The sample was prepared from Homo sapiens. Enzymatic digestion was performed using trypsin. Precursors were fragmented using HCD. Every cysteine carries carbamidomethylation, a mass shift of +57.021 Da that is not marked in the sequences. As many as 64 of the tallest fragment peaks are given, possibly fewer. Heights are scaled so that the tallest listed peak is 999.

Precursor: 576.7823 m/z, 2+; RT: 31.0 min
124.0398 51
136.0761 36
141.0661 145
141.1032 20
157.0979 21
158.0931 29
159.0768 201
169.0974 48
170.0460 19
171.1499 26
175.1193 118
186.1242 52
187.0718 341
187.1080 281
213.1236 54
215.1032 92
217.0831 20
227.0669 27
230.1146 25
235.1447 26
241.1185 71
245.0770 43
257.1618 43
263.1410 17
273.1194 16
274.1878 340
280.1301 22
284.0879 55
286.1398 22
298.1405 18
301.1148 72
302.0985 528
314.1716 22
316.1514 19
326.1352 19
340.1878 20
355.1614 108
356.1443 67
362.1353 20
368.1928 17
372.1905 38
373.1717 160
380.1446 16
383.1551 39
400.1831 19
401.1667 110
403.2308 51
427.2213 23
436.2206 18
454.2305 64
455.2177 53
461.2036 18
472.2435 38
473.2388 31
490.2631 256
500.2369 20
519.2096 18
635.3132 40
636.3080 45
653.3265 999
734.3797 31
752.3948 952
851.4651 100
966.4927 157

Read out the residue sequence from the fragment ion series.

Precursor: m/z 576.7823; charge: 2+; neutral mass: 1151.550 Da.

y series read C-terminus first; origin at water plus a proton (19.018):
y1 175.1193: +156.1015 = R
y2 274.1878: +99.0685 = V
y3 403.2308: +129.0430 = E
y4 490.2631: +87.0323 = S
y5 653.3265: +163.0634 = Y
y6 752.3948: +99.0683 = V
y7 851.4651: +99.0703 = V
y8 966.4927: +115.0276 = tentatively D
Difference between MH+ and the last y ion: 186.06 = a gap that may be W, or A + D, or E + G (this step gives no order)

Series: b; read from: N-terminus; start: a proton (1.007):
b? 187.0718: +186.0645 = a gap that may be W, or A + D, or E + G (this step gives no order)
b? 302.0985: +115.0267 = tentatively D
b? 401.1667: +99.0682 = V
b? 500.2369: +99.0702 = V

These singly charged ions give only part of the sequence: [186.0645][115.0267]VVYSEVR.

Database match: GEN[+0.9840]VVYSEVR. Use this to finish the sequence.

Gap 186.0645 -> GE (186.064)
Gap 115.0267 -> N[+0.9840] (115.027)
Calculated mass 1151.546 Da; observed 1151.550 Da.

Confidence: 99%
Labelled peaks: 653.3265 (y5), 752.3948 (y6), 302.0985 (b3), 187.0718 (b2), 274.1878 (y2), 187.1080 (int N[+0.9840]V-CO), 490.2631 (y4), 159.0768 (a2), 373.1717 (a4), 966.4927 (y8), 175.1193 (y1), 401.1667 (b4), 851.4651 (y7), 215.1032 (int N[+0.9840]V), 284.0879 (b3-H2O), 403.2308 (y3), 257.1618 (y2-NH3), 245.0770 (int EN[+0.9840]), 635.3132 (y5-H2O), 383.1551 (b4-H2O), 472.2435 (a5), 136.0761 (imm(Y)), 473.2388 (y4-NH3), 734.3797 (y6-H2O), 158.0931 (y1-NH3), 227.0669 (int EN[+0.9840]-H2O), 235.1447 (int VY-CO), 314.1716 (int N[+0.9840]VV), 500.2369 (b5), 217.0831 (int SE), 362.1353 (int YSE-H2O), 316.1514 (int SEV), 298.1405 (int SEV-H2O), 263.1410 (int VY), 380.1446 (int YSE)